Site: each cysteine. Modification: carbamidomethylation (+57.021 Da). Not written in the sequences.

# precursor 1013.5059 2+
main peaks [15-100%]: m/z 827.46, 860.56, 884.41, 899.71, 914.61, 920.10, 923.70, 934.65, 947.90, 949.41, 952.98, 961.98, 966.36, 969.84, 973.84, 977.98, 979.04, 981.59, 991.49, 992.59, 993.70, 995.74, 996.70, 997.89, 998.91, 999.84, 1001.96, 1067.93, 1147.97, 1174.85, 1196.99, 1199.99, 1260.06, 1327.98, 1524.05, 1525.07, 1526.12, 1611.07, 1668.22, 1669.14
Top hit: TSAVGSPVMETSVLELDYK 99%
Mods: none
Formula: C88H144N20O32S
Precursor mass error: -0.2 ppm
Backbone bonds with an ion: 8 of 18
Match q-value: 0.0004
Neutral mass: 2024.997 Da
Identified fragments:
ion	m/z
y13	1524.05
y13 isotope	1525.07
y15	1668.22
y11	1327.98
y16++	884.41
y15 isotope	1669.14
y9	1067.93
b12	1147.97
y10	1196.99
y14	1611.07

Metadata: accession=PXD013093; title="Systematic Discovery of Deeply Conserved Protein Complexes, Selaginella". The biological source of the sample is Selaginella moellendorffii. Sample details: run type: fraction series; material: green tissue; extract: native protein extract, size exclusion chromatography; fraction: SEC fraction 30. Digest: trypsin. Analysis was carried out on Orbitrap Fusion Lumos. Fragments were measured at unit resolution, so match them within 0.5 m/z.